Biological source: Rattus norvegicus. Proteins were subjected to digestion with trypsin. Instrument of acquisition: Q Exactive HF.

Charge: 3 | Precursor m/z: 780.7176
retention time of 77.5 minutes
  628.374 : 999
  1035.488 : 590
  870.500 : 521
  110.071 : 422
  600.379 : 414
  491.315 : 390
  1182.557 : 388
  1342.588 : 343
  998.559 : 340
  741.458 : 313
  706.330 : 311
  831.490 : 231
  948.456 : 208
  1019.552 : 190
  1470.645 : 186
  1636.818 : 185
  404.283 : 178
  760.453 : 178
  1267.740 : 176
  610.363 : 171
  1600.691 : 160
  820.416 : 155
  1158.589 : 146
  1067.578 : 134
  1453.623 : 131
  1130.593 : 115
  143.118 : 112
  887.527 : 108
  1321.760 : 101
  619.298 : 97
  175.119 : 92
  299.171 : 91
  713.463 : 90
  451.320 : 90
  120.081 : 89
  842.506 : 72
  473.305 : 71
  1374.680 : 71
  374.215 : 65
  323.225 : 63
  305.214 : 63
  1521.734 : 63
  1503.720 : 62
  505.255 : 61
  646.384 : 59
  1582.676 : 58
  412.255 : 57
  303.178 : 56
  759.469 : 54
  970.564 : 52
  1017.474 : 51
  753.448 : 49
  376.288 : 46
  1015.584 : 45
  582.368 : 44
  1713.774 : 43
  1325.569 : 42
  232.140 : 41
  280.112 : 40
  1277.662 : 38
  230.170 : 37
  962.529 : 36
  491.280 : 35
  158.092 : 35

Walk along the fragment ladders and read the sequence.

Precursor neutral mass is 2339.131 Da (m/z 780.7176, charge state 3+).

y ladder (C-terminus first), start = water + proton (19.018):
y1 175.119: +156.101 = R
y2 232.140: +57.021 = G
y3 303.178: +71.038 = A
y4 374.215: +71.037 = A
y5 505.255: +131.040 = M
y6 619.298: +114.043 = N
y7 706.330: +87.032 = S
y9 948.456: +242.126 = perhaps E + L/I (order unknown)
y10 1035.488: +87.032 = S
y11 1182.557: +147.069 = F
y12 1342.588: +160.031 = C(+57.02)
y13 1470.645: +128.057 = Q
Last y ion to whole peptide (MH+): 869.49 = a gap, not read here

b series, read from the N-terminus, starting from a proton (1.007):
b1 404.283: +403.276 = V with the terminal +304.21
b2 491.315: +87.032 = S
b3 628.374: +137.059 = H
b4 741.458: +113.084 = L/I
b5 870.500: +129.042 = E
b6 998.559: +128.059 = Q
b7 1158.589: +160.030 = C(+57.02)
b? 1521.734: +363.145 = a gap, not read here

Given the precursor mass, the b ion at 1521.734 and the y ion at 948.456 break bonds that are 129.04 apart: E
Given the precursor mass, the b ion at 1521.734 and the y ion at 706.330 break bonds that are 113.08 apart: L/I

The peptide in the match is [TMTpro]-VSHLEQC[Carbamidomethyl]FSELSNMAAGR, at 2339.132 Da by calculation. The steps do not tell L from I, so the letters chosen there are not shown by the ladders.

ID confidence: 99%
Ion assignments:
b3: 628.374
y10: 1035.488
b5: 870.500
immonium H: 110.071
a3: 600.379
b2: 491.315
y11: 1182.557
y12: 1342.588
b6: 998.559
b4: 741.458
y7: 706.330
y9: 948.456
y13: 1470.645
b1: 404.283
b3-H2O: 610.363
b7: 1158.589
y13-NH3: 1453.623
a7: 1130.593
y6: 619.298
y1: 175.119
a4: 713.463
immonium F: 120.081
a5: 842.506
b2-H2O: 473.305
b9-H2O: 1374.680
y4: 374.215
tag ion: 305.214
b10: 1521.734
b10-H2O: 1503.720
y5: 505.255
y14-NH3: 1582.676
y3: 303.178
a6: 970.564
y10-H2O: 1017.474
a1: 376.288
y12-NH3: 1325.569
y2: 232.140
y1-NH3: 158.092